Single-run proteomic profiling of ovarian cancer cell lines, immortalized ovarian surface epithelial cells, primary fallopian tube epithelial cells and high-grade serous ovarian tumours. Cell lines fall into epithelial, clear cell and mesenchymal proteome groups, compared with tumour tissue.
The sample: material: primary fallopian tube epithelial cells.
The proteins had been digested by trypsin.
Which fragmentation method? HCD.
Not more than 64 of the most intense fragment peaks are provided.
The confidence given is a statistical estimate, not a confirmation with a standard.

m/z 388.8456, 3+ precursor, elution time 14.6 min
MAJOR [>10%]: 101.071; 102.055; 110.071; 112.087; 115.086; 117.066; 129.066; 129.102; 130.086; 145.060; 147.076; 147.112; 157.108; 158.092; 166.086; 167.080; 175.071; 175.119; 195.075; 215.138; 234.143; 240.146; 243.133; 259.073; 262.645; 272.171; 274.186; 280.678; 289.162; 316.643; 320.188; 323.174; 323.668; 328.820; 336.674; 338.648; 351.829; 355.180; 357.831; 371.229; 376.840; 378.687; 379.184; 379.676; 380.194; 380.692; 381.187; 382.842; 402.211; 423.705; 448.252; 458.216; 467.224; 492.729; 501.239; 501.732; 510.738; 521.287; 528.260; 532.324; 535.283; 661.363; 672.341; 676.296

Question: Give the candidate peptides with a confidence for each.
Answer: {"GSSSSSHSSSVR": 0.99}

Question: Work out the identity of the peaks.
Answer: 510.738 [y10^2], 110.071 [H immonium], 175.119 [y1], 535.283 [y5], 467.224 [y9^2], 117.066 [a2], 145.060 [b2], 336.674 [y6^2], 423.705 [y8^2], 448.252 [y4], 458.216 [y9-H2O^2], 380.194 [y7^2], 274.186 [y2], 112.087 [R-NH3 immonium], 501.732 [y10-H2O^2], 672.341 [y6], 382.842 [parent-H2O^3], 158.092 [y1-NH3], 157.108 [y1-H2O]

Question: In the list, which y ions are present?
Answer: y1, y2, y4, y5, y6, y7, y8, y9 and y10.

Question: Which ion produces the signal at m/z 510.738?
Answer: m/z 510.738, ion y10^2, the last 10 residues (SSSSHSSSVR), charge 2+.

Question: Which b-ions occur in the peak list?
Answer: b2.

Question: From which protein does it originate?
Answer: Collagen alpha-1(XVII) chain (COL17A1, Q9UMD9), residues 1291 to 1302.